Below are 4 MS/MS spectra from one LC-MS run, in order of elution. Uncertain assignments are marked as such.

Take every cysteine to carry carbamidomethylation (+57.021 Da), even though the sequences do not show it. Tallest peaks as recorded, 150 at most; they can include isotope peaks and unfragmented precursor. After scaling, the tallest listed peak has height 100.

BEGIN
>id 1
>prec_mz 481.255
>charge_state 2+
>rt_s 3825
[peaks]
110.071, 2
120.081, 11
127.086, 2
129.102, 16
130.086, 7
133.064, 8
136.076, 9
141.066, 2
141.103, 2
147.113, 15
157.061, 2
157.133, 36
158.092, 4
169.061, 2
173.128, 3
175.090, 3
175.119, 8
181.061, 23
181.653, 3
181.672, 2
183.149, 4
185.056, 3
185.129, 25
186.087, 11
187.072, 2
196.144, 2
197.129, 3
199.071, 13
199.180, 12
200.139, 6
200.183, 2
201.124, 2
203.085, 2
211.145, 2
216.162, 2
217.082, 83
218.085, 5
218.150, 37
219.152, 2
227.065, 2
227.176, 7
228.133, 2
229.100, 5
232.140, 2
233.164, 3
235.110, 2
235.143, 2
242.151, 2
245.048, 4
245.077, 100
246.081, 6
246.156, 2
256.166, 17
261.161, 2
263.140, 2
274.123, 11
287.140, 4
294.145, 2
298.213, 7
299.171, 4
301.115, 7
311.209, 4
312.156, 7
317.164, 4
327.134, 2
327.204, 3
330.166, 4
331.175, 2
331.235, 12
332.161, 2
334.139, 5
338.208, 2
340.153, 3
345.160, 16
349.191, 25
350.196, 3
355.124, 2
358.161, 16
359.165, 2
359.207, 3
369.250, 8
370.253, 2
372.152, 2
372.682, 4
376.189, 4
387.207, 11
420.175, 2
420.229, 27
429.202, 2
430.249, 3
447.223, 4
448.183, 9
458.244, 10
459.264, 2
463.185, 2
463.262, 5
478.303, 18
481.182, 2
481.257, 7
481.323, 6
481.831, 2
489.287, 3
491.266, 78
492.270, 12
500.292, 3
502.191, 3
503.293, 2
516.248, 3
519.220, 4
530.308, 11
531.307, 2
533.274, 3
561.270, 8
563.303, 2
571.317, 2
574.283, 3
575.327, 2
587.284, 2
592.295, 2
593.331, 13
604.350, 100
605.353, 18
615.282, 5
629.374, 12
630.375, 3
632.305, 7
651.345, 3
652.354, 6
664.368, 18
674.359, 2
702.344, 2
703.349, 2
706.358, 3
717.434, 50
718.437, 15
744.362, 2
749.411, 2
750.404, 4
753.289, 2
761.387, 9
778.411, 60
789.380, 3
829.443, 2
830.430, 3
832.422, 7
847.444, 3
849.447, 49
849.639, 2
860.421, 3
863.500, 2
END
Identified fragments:
| m/z | ion |
|---|---|
| 147.113 | y1 +K |
| 218.150 | y2 +A |
| 349.191 | y3 +M |
| 420.229 | y4 +A |
| 491.266 | y5 +A |
| 604.350 | y6 +I |
| 717.434 | y7 +I |
| 245.077 | b2 +DE |
| 358.161 | b3 +I |
| 744.362 | b7 |
| 129.102 | y1-H2O |
| 130.086 | y1-NH3 |
| 200.139 | y2-H2O |
| 201.124 | y2-NH3 |
| 332.161 | y3-NH3 |
| 829.443 | y8-NH3 |
| 227.065 | b2-H2O |
| 340.153 | b3-H2O |
| 217.082 | a2 |
| 330.166 | a3 |
| 481.257 | precursor^2 |
| 175.090 | internal AM-CO |
| 199.180 | internal II-CO |
| 203.085 | internal AM |
| 227.176 | internal II |
| 256.166 | internal IAA |
| 274.123 | internal AAM |
| 298.213 | internal IIA |
| 345.160 | internal AAMA |
| 369.250 | internal IIAA |
| 387.207 | internal IAAM |
| 200.183 | internal II-CO+i |
| 218.085 | a2+i |
| 219.152 | y2+i |
| 246.081 | b2+i |
| 350.196 | y3+i |
| 359.165 | b3+i |
| 370.253 | internal IIAA+i |
| 492.270 | y5+i |
| 605.353 | y6+i |
| 718.437 | y7+i |
Best candidate: DEIIAAMAK
P(correct): 99%
Explained intensity: 54% | Bonds covered: 7 of 8 | Order not shown by the fragments: D1-E2
Probable co-eluting peptide: LANADFLAK (2+, m/z 481.77): b2 185.129, b3 299.171, y3 331.235, y4 478.303, y5 593.331, b6 632.305, y6 664.368, y7 778.411, y8 849.447

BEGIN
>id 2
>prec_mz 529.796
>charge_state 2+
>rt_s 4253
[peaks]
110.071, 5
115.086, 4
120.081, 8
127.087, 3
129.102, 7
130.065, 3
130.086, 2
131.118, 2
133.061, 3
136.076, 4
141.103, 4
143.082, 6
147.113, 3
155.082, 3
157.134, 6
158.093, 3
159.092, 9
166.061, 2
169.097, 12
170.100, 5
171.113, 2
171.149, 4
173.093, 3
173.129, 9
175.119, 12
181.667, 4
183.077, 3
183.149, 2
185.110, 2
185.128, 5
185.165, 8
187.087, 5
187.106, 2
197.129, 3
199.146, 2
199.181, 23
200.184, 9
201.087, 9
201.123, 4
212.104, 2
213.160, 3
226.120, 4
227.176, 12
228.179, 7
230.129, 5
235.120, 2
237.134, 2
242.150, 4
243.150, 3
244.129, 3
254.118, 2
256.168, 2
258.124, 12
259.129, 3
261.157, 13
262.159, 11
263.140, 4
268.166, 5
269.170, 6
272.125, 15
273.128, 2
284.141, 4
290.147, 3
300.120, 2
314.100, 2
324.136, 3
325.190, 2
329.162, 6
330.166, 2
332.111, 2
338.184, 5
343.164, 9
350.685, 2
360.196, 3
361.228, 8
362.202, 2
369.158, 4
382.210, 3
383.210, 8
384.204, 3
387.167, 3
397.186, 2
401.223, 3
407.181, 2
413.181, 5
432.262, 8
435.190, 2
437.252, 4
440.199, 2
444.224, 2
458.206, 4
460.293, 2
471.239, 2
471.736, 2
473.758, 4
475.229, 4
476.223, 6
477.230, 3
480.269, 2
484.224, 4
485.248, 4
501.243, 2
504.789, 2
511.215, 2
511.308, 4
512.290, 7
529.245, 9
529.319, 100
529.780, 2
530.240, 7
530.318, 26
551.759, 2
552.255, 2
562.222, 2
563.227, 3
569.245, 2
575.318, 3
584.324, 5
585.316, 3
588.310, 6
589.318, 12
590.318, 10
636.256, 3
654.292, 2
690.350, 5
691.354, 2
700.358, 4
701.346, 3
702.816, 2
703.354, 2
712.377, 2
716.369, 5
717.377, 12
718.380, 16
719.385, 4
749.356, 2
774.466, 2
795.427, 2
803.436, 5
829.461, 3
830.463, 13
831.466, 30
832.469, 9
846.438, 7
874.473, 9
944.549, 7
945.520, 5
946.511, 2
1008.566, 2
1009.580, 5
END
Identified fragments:
| m/z | ion |
|---|---|
| 175.119 | y1 +R |
| 460.293 | y4 +ALT |
| 575.318 | y5 +D |
| 690.350 | y6 +D |
| 803.436 | y7 +L |
| 874.473 | y8 +A |
| 945.520 | y9 +A |
| 185.128 | b2 +LA |
| 256.168 | b3 +A |
| 158.093 | y1-NH3 |
| 157.134 | a2 |
| 691.354 | y6+i |
Best candidate: LAALDDALTR
P(correct): 90%
Explained intensity: 7% | Bonds covered: 7 of 9 | Order not shown by the fragments: A7-T9

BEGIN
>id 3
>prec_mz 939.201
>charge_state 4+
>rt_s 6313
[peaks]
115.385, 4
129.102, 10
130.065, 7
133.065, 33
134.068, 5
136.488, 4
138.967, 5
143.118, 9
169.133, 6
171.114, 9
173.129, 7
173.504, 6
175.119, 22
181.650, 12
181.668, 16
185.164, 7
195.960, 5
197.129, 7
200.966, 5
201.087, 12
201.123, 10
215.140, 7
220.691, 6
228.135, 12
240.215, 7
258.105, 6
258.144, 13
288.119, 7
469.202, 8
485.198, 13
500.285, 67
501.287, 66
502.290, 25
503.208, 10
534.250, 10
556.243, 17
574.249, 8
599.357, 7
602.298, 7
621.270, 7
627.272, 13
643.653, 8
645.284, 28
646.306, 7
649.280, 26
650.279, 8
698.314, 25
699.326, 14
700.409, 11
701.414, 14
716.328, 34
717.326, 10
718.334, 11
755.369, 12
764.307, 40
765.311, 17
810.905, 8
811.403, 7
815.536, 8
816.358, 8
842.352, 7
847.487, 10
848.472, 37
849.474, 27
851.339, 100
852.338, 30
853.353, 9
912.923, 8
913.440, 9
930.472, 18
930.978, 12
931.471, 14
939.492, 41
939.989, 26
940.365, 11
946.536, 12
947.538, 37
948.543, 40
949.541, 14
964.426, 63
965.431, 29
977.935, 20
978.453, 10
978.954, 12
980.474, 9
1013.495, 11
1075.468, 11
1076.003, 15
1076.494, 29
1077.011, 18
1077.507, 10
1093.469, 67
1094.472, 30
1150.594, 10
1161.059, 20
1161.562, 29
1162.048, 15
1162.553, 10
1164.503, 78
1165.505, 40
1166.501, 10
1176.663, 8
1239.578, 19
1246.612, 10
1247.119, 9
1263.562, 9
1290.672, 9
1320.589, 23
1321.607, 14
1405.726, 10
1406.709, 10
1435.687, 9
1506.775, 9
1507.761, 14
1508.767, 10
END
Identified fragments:
| m/z | ion |
|---|---|
| 175.119 | y1 +R |
| 534.250 | y4 +ETE |
| 649.280 | y5 +D |
| 764.307 | y6 +D |
| 851.339 | y7 +S |
| 964.426 | y8 +L |
| 1093.469 | y9 +E |
| 1164.503 | y10 +A |
| 1263.562 | y11 +V |
| 1320.589 | y12 +G |
| 288.119 | b3 +TGE |
| 503.208 | b6 +SGA |
| 574.249 | b7 +A |
| 645.284 | b8 +A |
| 716.328 | b9 +A |
| 1013.495 | b12 +PSI |
| 977.935 | b20^2 |
| 1076.003 | b22^2 +PV |
| 1161.059 | b24^2 +LG |
| 1075.468 | y9-H2O |
| 485.198 | b6-H2O |
| 556.243 | b7-H2O |
| 627.272 | b8-H2O |
| 698.314 | b9-H2O |
| 143.118 | internal LG-CO |
| 169.133 | internal PV-CO |
| 171.114 | internal LG |
| 173.129 | internal SI-CO |
| 197.129 | internal PV |
| 201.087 | internal AE |
| 201.123 | internal SI |
| 215.140 | internal IT |
| 228.135 | internal LN |
| 650.279 | y5+i |
| 717.326 | b9+i |
| 765.311 | y6+i |
| 852.338 | y7+i |
| 965.431 | y8+i |
| 1094.472 | y9+i |
| 1161.562 | b24^2+i |
| 1165.505 | y10+i |
| 1166.501 | y10+2i |
Best candidate: TGESGAAAAPSITLNDEHTMPVLGLGVAELSDDETER
P(correct): 99%
Explained intensity: 48% | Bonds covered: 19 of 36 | Order not shown by the fragments: T1-E3, S4-A6, P10-I12, T13-M20, P21-V22, L23-G24, E34-E36

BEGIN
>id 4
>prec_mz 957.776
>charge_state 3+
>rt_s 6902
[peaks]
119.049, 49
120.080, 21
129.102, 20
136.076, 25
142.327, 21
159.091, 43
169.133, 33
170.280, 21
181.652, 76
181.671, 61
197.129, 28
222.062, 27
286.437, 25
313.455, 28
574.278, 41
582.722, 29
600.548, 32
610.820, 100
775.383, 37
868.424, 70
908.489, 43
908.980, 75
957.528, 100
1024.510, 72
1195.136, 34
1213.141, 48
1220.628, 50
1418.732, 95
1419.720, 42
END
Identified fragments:
| m/z | ion |
|---|---|
| 574.278 | y6 |
| 868.424 | y8 +FF |
| 1024.510 | y10 +GV |
| 1220.628 | y12 +PV |
| 610.820 | y12^2 |
| 1418.732 | y14 +PT |
| 129.102 | y1-H2O |
| 169.133 | internal VP-CO |
| 197.129 | internal VP |
| 120.080 | F immonium |
| 159.091 | W immonium |
Best candidate: EVADEM[Oxidation]GFGDTWVPTPVGVFFGPDGTK
P(correct): 60%

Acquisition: organism=Mycobacterium tuberculosis H37Rv. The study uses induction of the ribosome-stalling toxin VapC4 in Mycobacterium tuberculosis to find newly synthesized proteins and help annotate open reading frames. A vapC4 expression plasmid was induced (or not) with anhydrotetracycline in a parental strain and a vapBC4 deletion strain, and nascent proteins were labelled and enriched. The proteins were cleaved with trypsin. The instrument used was Orbitrap Eclipse.